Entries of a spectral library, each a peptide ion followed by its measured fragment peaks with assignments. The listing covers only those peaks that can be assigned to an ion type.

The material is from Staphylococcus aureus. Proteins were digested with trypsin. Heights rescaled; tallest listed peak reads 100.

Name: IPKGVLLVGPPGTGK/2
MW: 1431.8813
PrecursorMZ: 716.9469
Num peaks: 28
129.1023 84 y1-H2O
147.1129 20 y1
183.1497 31 a2
186.1235 11 y2-H2O
204.1346 13 y2
211.1444 18 b2
226.1553 64 internal PK
339.2380 21 b3
382.2448 18 internal PKGV
459.2573 20 y5
467.3310 20 a5
495.3284 38 b5
556.3088 60 y6
580.4213 10 a6
595.3222 9 y7-H2O
608.4161 40 b6
611.8790 39 y13^2
613.3320 100 y7
660.4056 78 y14^2
712.4019 53 y8
721.4930 20 b7
820.5634 21 b8
825.4828 46 y9
877.5864 13 b9
938.5714 50 y10
1037.6372 12 y11
1094.6576 62 y12
1222.7413 22 y13
How sure: 0.99

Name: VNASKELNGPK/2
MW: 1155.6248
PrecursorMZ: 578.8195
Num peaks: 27
84.0815 17 Imm-K-NH3
129.1024 45 y1-H2O
147.1130 10 y1
158.0932 8 internal NA-CO
186.0880 14 internal NA
186.1252 12 a2
197.0923 14 b2-NH3
214.1187 96 b2
244.1660 18 y2
285.1559 23 b3
301.1879 16 y3
415.2299 22 y4
436.7478 15 y8^2
463.2594 11 y9-H2O^2
472.2684 34 y9^2
520.2831 15 y10-H2O^2
520.7756 14 y10-NH3^2
528.3128 9 y5
529.2858 100 y10^2
569.8132 19 parent-H2O^2
570.3093 35 parent-NH3^2
629.3258 9 b6
657.3599 48 y6
785.4556 28 y7
872.4847 61 y8
943.5204 56 y9
1057.5569 11 y10
How sure: 0.99

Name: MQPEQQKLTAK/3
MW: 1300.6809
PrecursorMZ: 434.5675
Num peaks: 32
101.0712 8 Imm-Q
104.0532 100 Imm-M
129.1024 28 y1-H2O
130.0865 12 y1-NH3
147.1128 24 y1
199.1077 20 internal PE-CO
201.1237 4 y2-NH3
218.1504 12 y2
227.1026 22 internal PE
243.0797 20 b2-NH3
260.1065 27 b2
319.1970 13 y3
355.1613 9 internal QPE
385.2170 3 internal QQK
399.7446 5 y7-H2O^2
400.2379 8 y7-NH3^2
408.7491 4 y7^2
432.2815 9 y4
464.2657 8 y8-H2O^2
473.2743 5 y8^2
483.2201 5 internal QPEQ
512.7938 5 y9-H2O^2
513.2881 8 y9-NH3^2
521.7988 91 y9^2
560.3775 7 y5
576.8221 11 y10-H2O^2
577.3170 19 y10-NH3^2
611.3130 4 internal PEQQK
688.4425 6 y6
799.4708 8 y7-NH3
816.4938 17 y7
945.5370 14 y8
How sure: 0.99

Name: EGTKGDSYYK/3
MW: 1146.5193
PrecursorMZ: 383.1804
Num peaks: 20
84.0450 28 Imm-E-H2O
84.0814 57 Imm-K-NH3
88.0399 5 Imm-D
102.0553 7 a1
129.1026 92 y1-H2O
130.0865 19 y1-NH3
136.0759 100 Imm-Y
147.1130 39 y1
169.0607 8 b2-H2O
199.6064 5 b4-H2O^2
292.1665 6 y2-H2O
301.1510 8 internal KGD
310.1764 45 y2
430.7122 7 y7^2
455.2252 11 b5-H2O
473.2403 14 b5
560.2717 12 y4
570.2535 16 b6-H2O
657.2842 7 b7-H2O
732.3217 9 y6
How sure: 0.99

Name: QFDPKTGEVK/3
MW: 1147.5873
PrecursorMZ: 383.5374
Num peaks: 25
84.0449 16 Imm-E-H2O
84.0814 46 Imm-K-NH3
88.0399 10 Imm-D
101.0714 10 a1
102.0553 5 Imm-E
120.0809 19 Imm-F
129.1025 100 y1-H2O
130.0865 21 y1-NH3
147.1129 38 y1
246.1814 27 y2
248.1397 4 a2
258.1228 5 b2-H2O
259.1078 29 b2-NH3
276.1346 5 b2
288.1194 6 internal TGE
370.7196 12 y7-H2O^2
373.1506 44 b3-H2O
379.7241 67 y7^2
387.1872 5 internal TGEV
391.1598 7 b3
432.2459 7 y4
513.2661 11 internal PKTGE
515.2842 23 y5-H2O
533.2937 42 y5
661.3865 24 y6
How sure: 0.99